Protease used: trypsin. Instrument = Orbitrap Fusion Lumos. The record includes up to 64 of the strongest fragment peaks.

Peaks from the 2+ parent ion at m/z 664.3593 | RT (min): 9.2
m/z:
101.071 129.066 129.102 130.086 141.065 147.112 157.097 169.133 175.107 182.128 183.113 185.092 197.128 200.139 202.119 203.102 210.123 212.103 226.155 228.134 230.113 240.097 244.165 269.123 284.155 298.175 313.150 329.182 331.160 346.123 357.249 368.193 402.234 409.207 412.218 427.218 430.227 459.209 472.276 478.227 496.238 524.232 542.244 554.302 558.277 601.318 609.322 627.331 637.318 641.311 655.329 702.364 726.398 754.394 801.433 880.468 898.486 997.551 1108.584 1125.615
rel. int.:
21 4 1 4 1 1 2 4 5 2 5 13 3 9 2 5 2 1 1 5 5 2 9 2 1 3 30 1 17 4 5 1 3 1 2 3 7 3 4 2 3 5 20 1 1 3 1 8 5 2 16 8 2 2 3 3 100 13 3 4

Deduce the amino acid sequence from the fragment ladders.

Given a precursor m/z of 664.3593 and a charge of 2+, the neutral mass equals 1326.704 Da.

y series, read from the C-terminus, beginning at water plus a proton (19.018):
y1 147.112: +128.094 = K
y2 244.165: +97.053 = P
y3 357.249: +113.084 = L/I
y4 472.276: +115.027 = D
y5 601.318: +129.042 = E
y6 702.364: +101.046 = T
y7 801.433: +99.069 = V
y8 898.486: +97.053 = P
y9 997.551: +99.065 = V
y10 1125.615: +128.064 = Q
From: last y ion; to: whole peptide (MH+); difference: 202.10 = a gap that could be A + M, or T + T

Here is the b series, read from the N-terminus and starting from a proton (1.007):
b2 203.102: +202.095 = a gap that could be A + M, or T + T
b3 331.160: +128.058 = Q
b4 430.227: +99.067 = V

So far the sequence reads (202.095 Da)QVPVTEDLPK, with masses in place of the unread parts. Leu and Ile weigh the same, so both are written L.

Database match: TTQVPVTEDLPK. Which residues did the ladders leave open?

Gap 202.095 -> TT (202.095)
Whole peptide: calculated 1326.703 Da, measured 1326.704.

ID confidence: near certain, 99%
Marked peaks: 147.112 = y1, 244.165 = y2, 357.249 = y3, 472.276 = y4, 601.318 = y5, 702.364 = y6, 801.433 = y7, 898.486 = y8, 997.551 = y9, 1125.615 = y10, 203.102 = b2, 331.160 = b3, 430.227 = b4, 129.102 = y1-H2O, 130.086 = y1-NH3, 226.155 = y2-H2O, 880.468 = y8-H2O, 1108.584 = y10-NH3, 554.302 = y10-H2O++, 185.092 = b2-H2O, 313.150 = b3-H2O, 412.218 = b4-H2O, 609.322 = b6-NH3, 175.107 = a2, 402.234 = a4, 169.133 = VP-CO internal, 197.128 = VP internal, 200.139 = QV-CO internal, 202.119 = TQ-CO internal, 212.103 = TQ-H2O internal, 228.134 = QV internal, 230.113 = TQ internal, 298.175 = PVT internal, 329.182 = TQV internal, 346.123 = TED internal, 427.218 = PVTE internal, 459.209 = TEDL internal, 542.244 = PVTED internal, 655.329 = PVTEDL internal, 101.071 = immonium Q